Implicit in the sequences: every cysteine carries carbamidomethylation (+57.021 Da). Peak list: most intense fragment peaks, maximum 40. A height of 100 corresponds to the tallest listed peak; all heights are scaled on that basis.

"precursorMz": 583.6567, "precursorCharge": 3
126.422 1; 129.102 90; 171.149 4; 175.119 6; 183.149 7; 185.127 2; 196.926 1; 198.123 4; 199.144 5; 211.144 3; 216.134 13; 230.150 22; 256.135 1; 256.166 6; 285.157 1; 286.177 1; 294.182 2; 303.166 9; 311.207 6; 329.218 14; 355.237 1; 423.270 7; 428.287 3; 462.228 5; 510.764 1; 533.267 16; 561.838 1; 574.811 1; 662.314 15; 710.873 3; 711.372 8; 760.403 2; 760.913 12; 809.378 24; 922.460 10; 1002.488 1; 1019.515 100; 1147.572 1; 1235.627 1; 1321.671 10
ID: TKVVSSKPIFEAGTER
Chance of being right: 99%
Alternative assignments: none found
Formula: C77H129N21O25; Monoisotopic mass: 1747.9468 Da; Share of listed intensity explained: 68%; Bonds covered: 10 of 15; Protein: Meiotically up-regulated gene 190 protein (SMACR_06218, A0A8S8ZMV7); Taxon: Sordaria macrospora
Peak annotations: y1+ = 175.119 | y4+ = 462.228 | y5+ = 533.267 | y6+ = 662.314 | y7+ = 809.378 | y8+ = 922.460 | y9+ = 1019.515 | y12+ = 1321.671 | y13++ = 710.873 | y14++ = 760.403 | b2+ = 230.150 | b3+ = 329.218 | b4+ = 428.287 | y9-NH3+ = 1002.488 | b3-H2O+ = 311.207 | int. VV-CO = 171.149 | int. PI-CO = 183.149 | int. SK-H2O = 198.123 | int. VV = 199.144 | int. PI = 211.144 | int. SK = 216.134 | int. SSK-H2O = 285.157 | int. VVS = 286.177 | int. SSK = 303.166

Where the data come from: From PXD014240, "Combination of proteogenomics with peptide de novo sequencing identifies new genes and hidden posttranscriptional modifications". This sample is of Sordaria macrospora origin. Sample details: strain: R19027 (wild type); genotype: wild type; genome: PRJNA391581; material: mycelium; time: 7 days; medium: BMM liquid medium; method: trypsin digestion, pH 8. The protein sample was treated with trypsin for digestion.